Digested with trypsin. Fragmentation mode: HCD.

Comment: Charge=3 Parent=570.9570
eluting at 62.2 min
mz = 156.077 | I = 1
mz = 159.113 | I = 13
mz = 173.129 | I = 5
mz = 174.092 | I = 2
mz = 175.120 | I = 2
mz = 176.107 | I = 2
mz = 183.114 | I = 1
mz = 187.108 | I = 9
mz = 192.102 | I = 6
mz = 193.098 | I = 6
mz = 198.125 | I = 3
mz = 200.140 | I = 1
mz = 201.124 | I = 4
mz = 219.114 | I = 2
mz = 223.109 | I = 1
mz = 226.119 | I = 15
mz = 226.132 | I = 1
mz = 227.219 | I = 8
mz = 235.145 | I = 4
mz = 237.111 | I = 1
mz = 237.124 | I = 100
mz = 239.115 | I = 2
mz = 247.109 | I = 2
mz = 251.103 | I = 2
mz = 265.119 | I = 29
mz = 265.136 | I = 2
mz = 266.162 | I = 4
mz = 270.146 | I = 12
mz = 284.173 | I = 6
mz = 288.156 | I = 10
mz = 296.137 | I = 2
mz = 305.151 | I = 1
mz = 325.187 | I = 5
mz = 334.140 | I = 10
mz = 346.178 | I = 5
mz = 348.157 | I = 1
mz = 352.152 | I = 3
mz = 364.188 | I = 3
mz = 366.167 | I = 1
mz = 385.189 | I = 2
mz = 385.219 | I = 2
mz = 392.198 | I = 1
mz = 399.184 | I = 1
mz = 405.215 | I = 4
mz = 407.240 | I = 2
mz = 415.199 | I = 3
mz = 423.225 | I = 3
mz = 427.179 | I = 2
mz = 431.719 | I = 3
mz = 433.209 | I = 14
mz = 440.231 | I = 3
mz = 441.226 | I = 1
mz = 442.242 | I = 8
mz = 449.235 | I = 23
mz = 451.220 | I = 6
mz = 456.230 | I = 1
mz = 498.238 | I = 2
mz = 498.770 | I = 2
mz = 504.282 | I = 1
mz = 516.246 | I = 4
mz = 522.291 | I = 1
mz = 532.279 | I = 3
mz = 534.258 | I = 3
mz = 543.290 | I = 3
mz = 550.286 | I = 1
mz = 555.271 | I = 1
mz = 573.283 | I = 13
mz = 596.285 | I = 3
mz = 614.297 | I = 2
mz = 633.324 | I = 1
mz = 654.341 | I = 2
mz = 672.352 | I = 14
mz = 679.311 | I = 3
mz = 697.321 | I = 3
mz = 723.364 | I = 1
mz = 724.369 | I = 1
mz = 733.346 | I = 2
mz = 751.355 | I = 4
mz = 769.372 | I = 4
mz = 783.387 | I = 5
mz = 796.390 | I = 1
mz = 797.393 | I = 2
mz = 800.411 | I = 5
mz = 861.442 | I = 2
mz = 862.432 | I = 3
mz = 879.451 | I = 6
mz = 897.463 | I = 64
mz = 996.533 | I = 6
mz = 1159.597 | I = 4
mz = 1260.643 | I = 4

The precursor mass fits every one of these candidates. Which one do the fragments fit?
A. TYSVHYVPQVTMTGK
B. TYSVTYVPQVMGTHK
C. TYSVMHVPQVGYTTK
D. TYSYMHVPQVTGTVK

The answer is B.

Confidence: 99%
Matched peaks: int. SV-CO at 159.113; int. VT-CO at 173.129; int. VT-H2O at 183.114; int. SV at 187.108; int. PQ-CO at 198.125; int. VT at 201.124; int. YS-CO at 223.109; int. PQ at 226.119; a2 at 237.124; int. TH at 239.115; b2-H2O at 247.109; int. YS at 251.103; b2 at 265.119; y2-H2O at 266.162; int. SVT-H2O at 270.146; y2 at 284.173; int. SVT at 288.156; int. GTH at 296.137; int. VPQ at 325.187; b3-H2O at 334.140; int. VTY-H2O at 346.178; b3 at 352.152; int. VTY at 364.188; y3 at 385.219; y7-NH3(2+) at 392.198; a4 at 423.225; int. MGTH at 427.179; b4-H2O at 433.209; y8-H2O(2+) at 440.231; y4 at 442.242; y8(2+) at 449.235; b4 at 451.220; int. PQVM at 456.230; y9(2+) at 498.770; b5-H2O at 534.258; y5-H2O at 555.271; y5 at 573.283; int. PQVMGT at 614.297; y6-H2O at 654.341; y6 at 672.352; b6-H2O at 697.321; y7-NH3 at 783.387; b7-H2O at 796.390; y7 at 800.411; y8-H2O at 879.451; y8 at 897.463; y9 at 996.533; y10 at 1159.597; y11 at 1260.643